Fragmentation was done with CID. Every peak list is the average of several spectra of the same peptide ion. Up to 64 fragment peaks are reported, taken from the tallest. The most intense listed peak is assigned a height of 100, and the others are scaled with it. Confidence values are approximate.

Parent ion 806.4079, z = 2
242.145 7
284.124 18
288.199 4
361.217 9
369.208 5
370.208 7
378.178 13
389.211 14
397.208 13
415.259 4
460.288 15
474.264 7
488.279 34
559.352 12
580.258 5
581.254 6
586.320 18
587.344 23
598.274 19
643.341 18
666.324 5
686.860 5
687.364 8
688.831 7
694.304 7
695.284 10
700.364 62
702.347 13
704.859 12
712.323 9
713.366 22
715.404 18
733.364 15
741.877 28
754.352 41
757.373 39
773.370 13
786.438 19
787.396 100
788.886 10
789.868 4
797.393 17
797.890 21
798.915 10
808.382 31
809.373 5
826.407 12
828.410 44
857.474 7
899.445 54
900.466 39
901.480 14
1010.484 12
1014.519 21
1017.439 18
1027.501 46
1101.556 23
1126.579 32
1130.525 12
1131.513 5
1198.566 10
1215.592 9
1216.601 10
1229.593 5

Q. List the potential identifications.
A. (ac)-SGPLNSNISGGPSNLR
How sure: very high

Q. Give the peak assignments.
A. 284.124 is b3, 288.199 is y2, 369.208 is a4, 397.208 is b4, 580.258 is b6-H2O, 581.254 is b6-NH3, 586.320 is y5, 598.274 is b6, 643.341 is y6, 694.304 is b7-H2O, 695.284 is b7-NH3, 700.364 is y7, 704.859 is y14-NH3++, 712.323 is b7, 713.366 is y14++, 733.364 is y15-NH3++, 741.877 is y15++, 787.396 is y8, 797.393 is parent-H2O++, 797.890 is parent-NH3++, 808.382 is b8-NH3, 809.373 is b8-NH3 iso1, 900.466 is y9, 901.480 is y9 iso1, 1014.519 is y10, 1101.556 is y11, 1198.566 is y12-NH3, 1215.592 is y12, 1216.601 is y12 iso1

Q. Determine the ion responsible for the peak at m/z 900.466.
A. The ion observed at m/z 900.466 is y9. It represents the last 9 residues (ISGGPSNLR), charge 1+.

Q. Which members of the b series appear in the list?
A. b3, b4, b6 and b7.